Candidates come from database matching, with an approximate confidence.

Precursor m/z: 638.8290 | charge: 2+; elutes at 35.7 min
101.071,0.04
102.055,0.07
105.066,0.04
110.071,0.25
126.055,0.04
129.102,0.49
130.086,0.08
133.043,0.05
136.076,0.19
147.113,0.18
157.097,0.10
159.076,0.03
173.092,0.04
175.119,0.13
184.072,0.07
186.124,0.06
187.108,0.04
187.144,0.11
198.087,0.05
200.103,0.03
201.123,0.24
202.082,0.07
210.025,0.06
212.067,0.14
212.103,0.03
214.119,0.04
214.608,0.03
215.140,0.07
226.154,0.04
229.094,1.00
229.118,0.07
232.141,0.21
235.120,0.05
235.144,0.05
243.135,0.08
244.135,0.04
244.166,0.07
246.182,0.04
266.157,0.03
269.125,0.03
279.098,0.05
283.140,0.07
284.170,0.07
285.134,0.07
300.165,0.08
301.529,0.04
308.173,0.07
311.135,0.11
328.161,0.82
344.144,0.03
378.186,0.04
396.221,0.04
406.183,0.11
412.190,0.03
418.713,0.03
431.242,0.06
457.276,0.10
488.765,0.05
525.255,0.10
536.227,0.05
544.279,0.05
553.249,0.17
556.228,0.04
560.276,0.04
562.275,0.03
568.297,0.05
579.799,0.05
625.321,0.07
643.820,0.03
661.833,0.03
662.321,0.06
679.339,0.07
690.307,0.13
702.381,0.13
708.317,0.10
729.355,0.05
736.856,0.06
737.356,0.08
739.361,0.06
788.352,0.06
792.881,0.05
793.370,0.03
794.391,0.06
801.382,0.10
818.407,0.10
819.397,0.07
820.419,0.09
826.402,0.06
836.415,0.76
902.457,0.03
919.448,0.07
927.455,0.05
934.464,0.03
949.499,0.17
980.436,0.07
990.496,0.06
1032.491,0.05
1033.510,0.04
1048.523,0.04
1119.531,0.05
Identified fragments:
229.094  b2
328.161  b3
836.415  y7
129.102  y1-H2O
110.071  imm(H)
147.113  y1
553.249  int PNGHF
949.499  y8
212.067  b2-NH3
690.307  int PNGHFH
406.183  int PNGH
311.135  b3-NH3
300.165  a3
130.086  y1-NH3
625.321  y5
819.397  y7-NH3
284.170  y2
285.134  int HF
431.242  y3
739.361  y6
186.124  int NV-CO
568.297  y4
214.119  int NV
212.103  int PN
269.125  int PNG
418.713  y7 2+
Leading candidate: NNVIPNGHFHK
Posterior probability: 99%
PTMs: none
Molecular formula: C57H85N19O15
Theoretical neutral mass: 1275.6473 Da
Mass error: -3.0 ppm
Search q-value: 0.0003
Protein: 60S ribosomal protein L13 (DPMN_177720, A0A9D4IKG3)
Neutral mass: 1275.643 Da

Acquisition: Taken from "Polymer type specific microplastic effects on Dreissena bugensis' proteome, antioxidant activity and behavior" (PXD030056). Source organism: Dreissena rostriformis bugensis. Proteins were proteolysed with trypsin. Instrument: Q Exactive HF-X.